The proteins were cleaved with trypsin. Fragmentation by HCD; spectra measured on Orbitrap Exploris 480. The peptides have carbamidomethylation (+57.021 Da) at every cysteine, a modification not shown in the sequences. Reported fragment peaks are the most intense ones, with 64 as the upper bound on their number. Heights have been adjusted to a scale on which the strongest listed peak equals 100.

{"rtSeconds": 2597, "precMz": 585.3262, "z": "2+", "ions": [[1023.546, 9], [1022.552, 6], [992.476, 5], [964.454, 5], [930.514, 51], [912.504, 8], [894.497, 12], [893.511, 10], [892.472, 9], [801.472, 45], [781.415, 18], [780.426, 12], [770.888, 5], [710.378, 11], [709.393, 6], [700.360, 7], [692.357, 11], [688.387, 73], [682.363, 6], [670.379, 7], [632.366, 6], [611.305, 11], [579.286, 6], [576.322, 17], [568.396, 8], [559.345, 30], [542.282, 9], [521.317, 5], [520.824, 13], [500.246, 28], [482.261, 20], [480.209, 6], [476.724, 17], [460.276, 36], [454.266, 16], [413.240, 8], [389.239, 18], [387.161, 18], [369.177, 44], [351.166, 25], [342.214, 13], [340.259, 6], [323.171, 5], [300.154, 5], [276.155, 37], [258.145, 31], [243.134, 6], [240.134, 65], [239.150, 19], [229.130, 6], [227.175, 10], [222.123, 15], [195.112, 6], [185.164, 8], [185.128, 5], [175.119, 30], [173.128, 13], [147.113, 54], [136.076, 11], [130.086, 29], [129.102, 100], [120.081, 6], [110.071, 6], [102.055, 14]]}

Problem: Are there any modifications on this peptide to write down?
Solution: Yes. The peptide carries the following: cyclisation to pyroglutamate on the N-terminus.

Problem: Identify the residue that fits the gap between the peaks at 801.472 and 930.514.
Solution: Subtraction gives 129.042, which matches the residue mass of glutamate (E) (129.043).

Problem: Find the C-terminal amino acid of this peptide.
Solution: Lysine, K.

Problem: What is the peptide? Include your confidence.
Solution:
- (pyro)-QKEIEVAIEK [confident]

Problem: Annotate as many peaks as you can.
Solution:
y_1: 147.113
y_2: 276.155
y_3: 389.239
y_4: 460.276
y_5: 559.345
y_6: 688.387
y_7: 801.472
y_8: 930.514
b_2: 240.134
b_3: 369.177
b_4: 482.261
b_5: 611.305
b_6: 710.378
b_7: 781.415
b_8: 894.497
y_1-H2O: 129.102
y_1-NH3: 130.086
y_2-H2O: 258.145
y_6-H2O: 670.379
y_8-H2O: 912.504
b_2-H2O: 222.123
b_3-H2O: 351.166
b_6-H2O: 692.357
a_4: 454.266
precursor-H2O²⁺: 576.322
internal AI: 185.128
internal EI: 243.134
internal EVA: 300.154
internal IEVA: 413.240
imm E: 102.055

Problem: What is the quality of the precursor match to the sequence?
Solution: +3.3 ppm, based on a calculated m/z of 585.3243.

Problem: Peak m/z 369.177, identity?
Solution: Peak m/z 369.177 -> b_3: the first 3 residues (QKE), charge 1+.

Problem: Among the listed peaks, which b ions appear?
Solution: b2, b3, b4, b5, b6, b7 and b8.